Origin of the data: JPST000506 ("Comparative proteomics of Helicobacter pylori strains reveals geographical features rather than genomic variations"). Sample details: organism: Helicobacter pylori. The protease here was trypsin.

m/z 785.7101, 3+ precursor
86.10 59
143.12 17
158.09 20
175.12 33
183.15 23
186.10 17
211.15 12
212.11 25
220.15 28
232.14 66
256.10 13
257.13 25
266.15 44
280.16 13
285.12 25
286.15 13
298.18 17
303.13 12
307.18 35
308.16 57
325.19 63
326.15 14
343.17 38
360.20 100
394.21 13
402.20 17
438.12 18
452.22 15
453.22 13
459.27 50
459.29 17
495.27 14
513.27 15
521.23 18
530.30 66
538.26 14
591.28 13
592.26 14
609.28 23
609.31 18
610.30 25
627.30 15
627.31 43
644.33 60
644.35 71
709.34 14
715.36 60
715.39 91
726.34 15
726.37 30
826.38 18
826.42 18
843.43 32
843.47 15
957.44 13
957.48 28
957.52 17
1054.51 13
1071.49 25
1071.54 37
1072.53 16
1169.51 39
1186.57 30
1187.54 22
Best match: NPISGSAVN(+0.98)SAGIDNNQANAVQGR
Probability: 65%
Alternatives: NPISGSAVNSAGIDNNQANAVQGR as its M+1 isotope (confidence 20%)
Measured neutral mass: 2354.108 Da
Assignments (first sequence):
158.09	y1-NH3
175.12	y1
183.15	internal PI-CO
211.15	internal PI
232.14	y2
298.18	internal PIS
303.13	internal SGSA
307.18	b3-H2O
308.16	b3-NH3
325.19	b3
343.17	y3-NH3
360.20	y3
394.21	b4-H2O
452.22	b5-NH3
459.27	y4
513.27	y5-NH3
530.30	y5
538.26	b6-H2O
609.31	b7-H2O
627.31	b7
644.35	y6
709.34	b8-NH3
715.39	y7
726.37	b8
826.42	y8-NH3
843.43	y8
957.48	y9
1054.51	y10-NH3
1071.54	y10
1072.53	y22++
1169.51	y11-NH3
1186.57	y11